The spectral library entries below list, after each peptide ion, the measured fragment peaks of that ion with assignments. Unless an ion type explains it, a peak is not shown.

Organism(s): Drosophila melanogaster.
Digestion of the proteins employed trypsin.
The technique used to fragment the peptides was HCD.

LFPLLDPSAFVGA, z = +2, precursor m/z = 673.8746
120.081 100 imm(F)
147.077 29 y(2)
233.166 24 a(2)
246.146 7 y(3)
256.130 8 internal-PSA
261.161 13 b(2)
324.229 9 internal-PLL
358.214 8 b(3)
375.203 4 y(4)-H2O
403.198 12 internal-PSAF
439.257 40 internal-PLLD
471.299 4 b(4)
502.269 8 internal-PSAFV
648.339 4 y(7)
954.532 12 b(9)
1101.599 6 b(10)
Certainty: 0.99